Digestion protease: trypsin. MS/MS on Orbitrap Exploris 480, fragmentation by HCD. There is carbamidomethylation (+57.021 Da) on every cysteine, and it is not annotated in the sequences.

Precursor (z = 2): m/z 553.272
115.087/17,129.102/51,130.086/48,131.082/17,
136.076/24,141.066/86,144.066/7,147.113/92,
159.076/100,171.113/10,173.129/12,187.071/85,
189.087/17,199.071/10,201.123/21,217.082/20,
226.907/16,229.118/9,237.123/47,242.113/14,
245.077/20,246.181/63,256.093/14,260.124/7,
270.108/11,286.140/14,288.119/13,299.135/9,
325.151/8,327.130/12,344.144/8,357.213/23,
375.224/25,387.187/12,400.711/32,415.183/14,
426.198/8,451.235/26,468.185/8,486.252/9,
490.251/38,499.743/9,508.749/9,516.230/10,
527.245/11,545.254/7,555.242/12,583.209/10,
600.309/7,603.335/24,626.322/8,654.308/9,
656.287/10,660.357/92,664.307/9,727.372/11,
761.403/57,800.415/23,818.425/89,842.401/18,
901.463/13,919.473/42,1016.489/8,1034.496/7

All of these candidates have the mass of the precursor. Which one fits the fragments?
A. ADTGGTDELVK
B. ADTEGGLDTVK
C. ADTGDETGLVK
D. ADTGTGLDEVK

(D)
Matched b and y fragment ions: 9 for A, 7 for B, 8 for C and 12 for D.

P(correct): 99%
Explained peaks: {"129.102": "y1-H2O", "130.086": "y1-NH3", "147.113": "y1", "159.076": "a2", "171.113": "int. GL", "187.071": "b2", "189.087": "int. DT-CO", "199.071": "int. DT-H2O", "201.123": "int. LD-CO", "217.082": "int. DT", "229.118": "int. LD", "245.077": "int. DE", "246.181": "y2", "260.124": "a3", "270.108": "b3-H2O", "286.140": "int. GLD", "288.119": "b3", "327.130": "b4-H2O", "344.144": "int. DEV", "357.213": "y3-H2O", "375.224": "y3", "387.187": "int. TGLD", "400.711": "y8-H2O++", "415.183": "int. GLDE", "451.235": "y9-H2O++", "490.251": "y4", "508.749": "y10-H2O++", "603.335": "y5", "660.357": "y6", "761.403": "y7", "800.415": "y8-H2O", "818.425": "y8", "901.463": "y9-H2O", "919.473": "y9", "1016.489": "y10-H2O", "1034.496": "y10"}